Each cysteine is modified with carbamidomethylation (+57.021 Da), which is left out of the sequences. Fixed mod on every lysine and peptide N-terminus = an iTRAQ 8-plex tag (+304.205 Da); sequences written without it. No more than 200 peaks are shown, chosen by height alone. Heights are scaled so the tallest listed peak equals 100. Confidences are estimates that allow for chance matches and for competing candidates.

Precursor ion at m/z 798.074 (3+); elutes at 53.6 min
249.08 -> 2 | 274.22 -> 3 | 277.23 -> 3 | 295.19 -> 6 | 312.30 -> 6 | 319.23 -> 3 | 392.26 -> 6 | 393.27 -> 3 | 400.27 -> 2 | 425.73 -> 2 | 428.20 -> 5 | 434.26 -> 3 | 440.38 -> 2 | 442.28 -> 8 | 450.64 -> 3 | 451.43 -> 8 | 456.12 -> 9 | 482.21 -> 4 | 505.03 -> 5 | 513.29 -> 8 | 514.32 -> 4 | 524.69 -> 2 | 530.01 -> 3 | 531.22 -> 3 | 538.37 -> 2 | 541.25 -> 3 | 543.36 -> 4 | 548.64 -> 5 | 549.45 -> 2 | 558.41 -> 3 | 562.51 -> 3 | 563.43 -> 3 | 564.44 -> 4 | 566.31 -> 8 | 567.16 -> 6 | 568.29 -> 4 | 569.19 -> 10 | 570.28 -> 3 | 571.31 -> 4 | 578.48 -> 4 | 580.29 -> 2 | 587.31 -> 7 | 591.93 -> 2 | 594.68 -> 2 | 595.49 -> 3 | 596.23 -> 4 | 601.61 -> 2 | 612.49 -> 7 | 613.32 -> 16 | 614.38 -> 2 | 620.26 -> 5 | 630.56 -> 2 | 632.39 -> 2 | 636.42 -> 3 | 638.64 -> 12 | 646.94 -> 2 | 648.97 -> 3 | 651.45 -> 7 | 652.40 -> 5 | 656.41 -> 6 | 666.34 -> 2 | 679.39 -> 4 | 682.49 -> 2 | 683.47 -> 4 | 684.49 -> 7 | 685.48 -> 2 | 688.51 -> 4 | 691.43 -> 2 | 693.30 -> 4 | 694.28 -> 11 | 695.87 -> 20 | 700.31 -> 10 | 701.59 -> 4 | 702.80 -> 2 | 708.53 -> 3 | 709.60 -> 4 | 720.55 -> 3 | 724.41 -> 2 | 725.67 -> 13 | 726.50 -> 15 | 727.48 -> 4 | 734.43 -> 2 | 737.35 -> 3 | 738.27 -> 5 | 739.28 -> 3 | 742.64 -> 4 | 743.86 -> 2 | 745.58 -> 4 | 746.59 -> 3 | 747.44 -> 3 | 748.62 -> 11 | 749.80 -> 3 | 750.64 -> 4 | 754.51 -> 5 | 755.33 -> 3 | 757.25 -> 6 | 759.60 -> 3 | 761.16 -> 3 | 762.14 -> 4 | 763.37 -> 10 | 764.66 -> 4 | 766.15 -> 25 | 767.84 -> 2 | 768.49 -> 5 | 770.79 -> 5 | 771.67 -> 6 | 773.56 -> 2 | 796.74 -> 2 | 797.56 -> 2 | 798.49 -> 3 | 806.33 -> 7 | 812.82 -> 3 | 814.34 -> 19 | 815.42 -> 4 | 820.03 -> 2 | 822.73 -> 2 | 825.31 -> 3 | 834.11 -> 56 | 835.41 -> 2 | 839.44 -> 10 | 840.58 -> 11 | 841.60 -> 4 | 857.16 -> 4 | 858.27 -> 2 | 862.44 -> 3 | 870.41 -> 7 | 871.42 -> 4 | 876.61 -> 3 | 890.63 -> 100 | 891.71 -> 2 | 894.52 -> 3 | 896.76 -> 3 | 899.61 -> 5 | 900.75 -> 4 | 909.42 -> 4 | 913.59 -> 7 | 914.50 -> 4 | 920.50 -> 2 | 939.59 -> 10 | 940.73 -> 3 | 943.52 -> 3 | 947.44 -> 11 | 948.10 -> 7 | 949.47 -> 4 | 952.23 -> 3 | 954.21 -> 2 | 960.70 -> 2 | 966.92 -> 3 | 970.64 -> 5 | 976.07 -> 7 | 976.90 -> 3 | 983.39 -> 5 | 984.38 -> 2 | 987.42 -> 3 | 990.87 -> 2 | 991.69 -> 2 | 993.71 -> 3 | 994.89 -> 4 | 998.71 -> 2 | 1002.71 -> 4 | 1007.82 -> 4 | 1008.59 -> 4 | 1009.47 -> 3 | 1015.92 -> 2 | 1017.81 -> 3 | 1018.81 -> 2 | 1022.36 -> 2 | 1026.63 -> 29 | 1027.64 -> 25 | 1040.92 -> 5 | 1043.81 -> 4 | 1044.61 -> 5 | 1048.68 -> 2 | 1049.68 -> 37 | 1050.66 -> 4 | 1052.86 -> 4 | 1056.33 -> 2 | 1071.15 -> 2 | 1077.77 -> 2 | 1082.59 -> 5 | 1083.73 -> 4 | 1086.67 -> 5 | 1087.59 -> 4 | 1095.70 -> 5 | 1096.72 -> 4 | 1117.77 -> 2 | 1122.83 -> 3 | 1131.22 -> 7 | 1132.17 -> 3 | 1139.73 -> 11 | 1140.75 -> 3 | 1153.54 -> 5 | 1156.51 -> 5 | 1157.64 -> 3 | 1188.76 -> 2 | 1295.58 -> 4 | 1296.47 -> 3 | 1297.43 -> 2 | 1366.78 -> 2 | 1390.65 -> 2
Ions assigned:
y2+: 295.19
y3+: 442.28
y5+: 613.32
y5+ M+1: 614.38
b9++: 638.64
b10++: 695.87
y6+: 726.50
y6+ M+1: 727.48
b12++: 834.11
y7+: 839.44
b13++: 890.63
b14++: 947.44
b16++: 1049.68
b8+: 1188.76
Top candidate: ARPITSEESDYLINGM[Oxidation]YL (99%)
PTMs: oxidation on M16
Explained intensity: 26%
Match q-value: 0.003

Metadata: Taxon: Rattus rattus. The sample: material: INS-1E insulinoma cells; strain: INS-1E. Digested with trypsin. For these measurements the instrument was LTQ Orbitrap Velos and fragmentation was done by CID. Fragment masses are of low resolution, good to about 0.5 m/z.